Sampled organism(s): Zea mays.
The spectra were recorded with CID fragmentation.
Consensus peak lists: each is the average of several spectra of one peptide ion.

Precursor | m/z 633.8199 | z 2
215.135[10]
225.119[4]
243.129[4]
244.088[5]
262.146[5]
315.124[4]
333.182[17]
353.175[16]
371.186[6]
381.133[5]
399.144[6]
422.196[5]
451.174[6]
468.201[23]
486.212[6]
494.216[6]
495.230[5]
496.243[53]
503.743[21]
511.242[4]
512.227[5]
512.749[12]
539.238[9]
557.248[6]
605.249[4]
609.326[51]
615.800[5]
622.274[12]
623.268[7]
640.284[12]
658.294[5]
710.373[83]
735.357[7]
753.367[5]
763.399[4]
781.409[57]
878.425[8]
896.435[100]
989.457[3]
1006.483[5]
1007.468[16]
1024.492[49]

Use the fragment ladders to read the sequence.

The precursor at m/z 633.8199 with charge 2+ has a neutral mass of 1265.625 Da.

The y ladder begins at 19.018 (water plus a proton) and is read from the C-terminus:
y2 262.146: +243.128 = possibly D + K, or R + S (order not shown)
y3 333.182: +71.036 = A
y4 496.243: +163.061 = Y
y5 609.326: +113.083 = L/I
y6 710.373: +101.047 = T
y7 781.409: +71.036 = A
y8 896.435: +115.026 = D
y9 1024.492: +128.057 = Q
Remainder from the last y ion to MH+: 242.14 = possibly E + L/I, or K + N (order not shown)

b ladder, read from the N-terminal end, beginning with a proton (1.007):
b2 243.129: +242.122 = possibly E + L/I, or K + N (order not shown)
b3 371.186: +128.057 = Q
b4 486.212: +115.026 = D
b5 557.248: +71.036 = A
b6 658.294: +101.046 = T

Together the steps give [242.122]QDATLYA[243.128], with each open stretch written as its mass. Each L may be isoleucine.

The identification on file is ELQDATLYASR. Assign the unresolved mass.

Gap 242.122 -> EL (242.127)
Gap 243.128 -> SR (243.133)
Total: 1265.625 Da calculated, 1265.625 Da from the precursor.

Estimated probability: 99%
Explained peaks: a2 (215.135), b2-H2O (225.119), b2 (243.129), int QD (244.088), y2 (262.146), int QDA (315.124), y3 (333.182), b3-H2O (353.175), b3 (371.186), b4-H2O (468.201), b4 (486.212), y4 (496.243), y9-H2O^2 (503.743), y9^2 (512.749), b5-H2O (539.238), b5 (557.248), y5 (609.326), b6-H2O (640.284), b6 (658.294), y6 (710.373), b7-H2O (753.367), y7-H2O (763.399), y7 (781.409), y8-H2O (878.425), y8 (896.435), y9-H2O (1006.483), y9-NH3 (1007.468), y9 (1024.492)